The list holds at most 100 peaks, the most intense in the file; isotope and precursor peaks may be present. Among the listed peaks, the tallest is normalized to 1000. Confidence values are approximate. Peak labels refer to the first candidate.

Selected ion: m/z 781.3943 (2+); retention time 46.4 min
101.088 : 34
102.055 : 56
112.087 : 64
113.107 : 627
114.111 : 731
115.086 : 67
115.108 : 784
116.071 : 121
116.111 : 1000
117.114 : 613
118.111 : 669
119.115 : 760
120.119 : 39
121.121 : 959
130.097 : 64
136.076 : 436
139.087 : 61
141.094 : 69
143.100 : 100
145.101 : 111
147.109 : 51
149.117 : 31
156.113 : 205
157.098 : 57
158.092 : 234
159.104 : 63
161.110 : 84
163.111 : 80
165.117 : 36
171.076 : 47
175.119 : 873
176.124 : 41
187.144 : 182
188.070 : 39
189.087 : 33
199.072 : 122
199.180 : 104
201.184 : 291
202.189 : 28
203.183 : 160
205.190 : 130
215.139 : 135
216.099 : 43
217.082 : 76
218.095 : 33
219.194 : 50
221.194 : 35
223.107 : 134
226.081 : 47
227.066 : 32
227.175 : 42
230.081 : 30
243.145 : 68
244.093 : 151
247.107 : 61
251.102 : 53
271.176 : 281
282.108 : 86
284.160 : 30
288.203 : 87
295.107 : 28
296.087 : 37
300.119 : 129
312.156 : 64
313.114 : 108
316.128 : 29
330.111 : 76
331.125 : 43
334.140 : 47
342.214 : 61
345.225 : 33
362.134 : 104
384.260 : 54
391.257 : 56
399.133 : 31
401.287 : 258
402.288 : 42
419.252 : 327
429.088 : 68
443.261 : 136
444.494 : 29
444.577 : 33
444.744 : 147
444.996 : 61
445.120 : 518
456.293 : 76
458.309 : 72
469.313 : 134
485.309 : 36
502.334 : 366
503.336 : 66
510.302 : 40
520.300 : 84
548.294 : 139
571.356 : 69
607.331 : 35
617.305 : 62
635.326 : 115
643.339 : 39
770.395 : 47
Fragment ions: y1 (175.119), y2 (288.203), y3 (401.287), y4 (502.334), b1 (419.252), b2 (548.294), b3 (635.326), y1-NH3 (158.092), y2-NH3 (271.176), y3-NH3 (384.260), y4-NH3 (485.309), a1 (391.257), a2 (520.300), a3 (607.331), immonium E (102.055), immonium R-NH3 (112.087), immonium Y (136.076), reporter ion (113.107), reporter ion (114.111), reporter ion (115.108), reporter ion (116.111), reporter ion (117.114), reporter ion (118.111), reporter ion (119.115), reporter ion (120.119), reporter ion (121.121), y1 M+1 (176.124), y3 M+1 (402.288), y4 M+1 (503.336)
Candidates, best first:
  [iTRAQ8plex]-NESYM[Oxidation]DTLIR | confident, 99%
Modified residues: an iTRAQ 8-plex tag on the N-terminus and oxidation on M5; Chemical formula: C59[13C]7H108N17[15N]O23S; Error: -1.3 ppm; Intensity explained: 63%; Bond coverage: 7 of 9; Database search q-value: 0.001; Source protein: Guanylyl cyclase C (Gucy2c, P23897); Residues: 756-765; Order not shown by the fragments: Y4-D6

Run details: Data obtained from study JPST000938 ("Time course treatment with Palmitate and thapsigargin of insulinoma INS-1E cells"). Derived from Rattus rattus. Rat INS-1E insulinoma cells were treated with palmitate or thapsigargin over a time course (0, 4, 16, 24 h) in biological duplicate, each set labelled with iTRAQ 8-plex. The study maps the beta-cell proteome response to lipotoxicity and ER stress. Sample details: material: INS-1E insulinoma cells; strain: INS-1E. The protein sample was treated with trypsin for digestion. Peptides were fragmented with HCD and the spectra were recorded on LTQ Orbitrap Velos.